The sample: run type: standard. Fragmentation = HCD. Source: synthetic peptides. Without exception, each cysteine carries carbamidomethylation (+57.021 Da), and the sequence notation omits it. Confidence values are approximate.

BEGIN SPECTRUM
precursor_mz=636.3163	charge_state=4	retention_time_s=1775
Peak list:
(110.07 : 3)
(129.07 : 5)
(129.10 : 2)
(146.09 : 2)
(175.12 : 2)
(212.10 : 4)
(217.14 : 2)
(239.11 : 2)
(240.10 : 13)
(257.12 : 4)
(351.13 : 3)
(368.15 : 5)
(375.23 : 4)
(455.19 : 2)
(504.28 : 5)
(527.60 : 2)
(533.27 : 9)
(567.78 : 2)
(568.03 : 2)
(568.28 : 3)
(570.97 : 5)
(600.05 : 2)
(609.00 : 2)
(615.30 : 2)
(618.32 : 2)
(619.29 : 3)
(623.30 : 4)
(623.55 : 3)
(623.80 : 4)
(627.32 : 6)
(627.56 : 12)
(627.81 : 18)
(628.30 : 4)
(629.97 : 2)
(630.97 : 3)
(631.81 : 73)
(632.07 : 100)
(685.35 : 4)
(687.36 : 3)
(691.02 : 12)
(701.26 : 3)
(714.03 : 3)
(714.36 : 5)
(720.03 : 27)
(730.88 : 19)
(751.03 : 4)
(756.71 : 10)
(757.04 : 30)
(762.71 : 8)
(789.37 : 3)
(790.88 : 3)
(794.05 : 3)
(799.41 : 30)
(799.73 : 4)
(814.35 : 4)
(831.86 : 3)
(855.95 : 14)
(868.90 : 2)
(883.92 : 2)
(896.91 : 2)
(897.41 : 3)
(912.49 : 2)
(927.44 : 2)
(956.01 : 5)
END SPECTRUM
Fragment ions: 175.12 is y1 +R, 375.23 is y3 +LS, 504.28 is y4 +E, 687.36 is y11++, 730.88 is y12++ +S, 799.41 is y13++ +H, 533.27 is y13+++, 855.95 is y14++ +I, 570.97 is y14+++, 912.49 is y15++ +I, 956.01 is y16++ +S, 691.02 is y17+++ +C, 720.03 is y18+++ +S, 762.71 is y19+++ +Q, 257.12 is b2 +QQ, 239.11 is b2-H2O, 240.10 is b2-NH3, 368.15 is b3-NH3, 455.19 is b4-NH3, 701.26 is b6-H2O, 814.35 is b7-H2O, 927.44 is b8-H2O, 631.81 is precursor-H2O++++, 632.07 is precursor-NH3++++, 110.07 is H immonium
Match: QQQSCSIIHSLRESQQQELSR
Chance of being right: 99%
Mods: only the fixed ones; Formula: C102H172N36O38S; Calculated monoisotopic mass: 2541.2354 Da; Error: +0.3 ppm; Explained intensity: 67%; Bonds covered: 12 of 20; Neutral mass: 2541.236 Da; Order not fixed by the main ion series: L11-Q17, L19-S20